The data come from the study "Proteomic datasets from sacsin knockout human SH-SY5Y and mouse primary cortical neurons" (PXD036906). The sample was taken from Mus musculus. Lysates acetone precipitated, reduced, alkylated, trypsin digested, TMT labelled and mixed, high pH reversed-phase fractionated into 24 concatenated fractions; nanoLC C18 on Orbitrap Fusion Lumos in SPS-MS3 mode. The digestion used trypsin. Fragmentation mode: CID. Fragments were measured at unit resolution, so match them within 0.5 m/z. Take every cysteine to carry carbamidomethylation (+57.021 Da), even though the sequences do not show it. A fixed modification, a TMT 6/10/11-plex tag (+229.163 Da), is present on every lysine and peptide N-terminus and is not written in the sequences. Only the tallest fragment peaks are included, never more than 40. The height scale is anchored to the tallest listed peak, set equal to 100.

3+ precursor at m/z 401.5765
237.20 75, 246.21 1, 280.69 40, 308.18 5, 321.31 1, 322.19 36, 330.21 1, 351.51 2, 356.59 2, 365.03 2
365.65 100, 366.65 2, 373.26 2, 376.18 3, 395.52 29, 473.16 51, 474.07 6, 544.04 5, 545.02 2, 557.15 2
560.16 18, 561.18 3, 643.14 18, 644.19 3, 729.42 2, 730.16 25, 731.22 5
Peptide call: GQEVSPK (likely)
Precursor neutral mass: 1201.708 Da
Peaks accounted for:
237.20 75 y(2)++, 246.21 1 unassigned, 280.69 40 y(3)++, 308.18 5 unassigned, 321.31 1 unassigned, 322.19 36 b(4)++, 330.21 1 unassigned, 351.51 2 unassigned, 356.59 2 unassigned, 365.03 2 unassigned
365.65 100 b(5)++, 366.65 2 unassigned, 373.26 2 unassigned, 376.18 3 y(1), 395.52 29 precursor-H2O+++, 473.16 51 y(2), 474.07 6 y(2) isotope, 544.04 5 b(3), 545.02 2 b(3) isotope, 557.15 2 unassigned
560.16 18 y(3), 561.18 3 y(3) isotope, 643.14 18 b(4), 644.19 3 b(4) isotope, 729.42 2 unassigned, 730.16 25 b(5), 731.22 5 b(5) isotope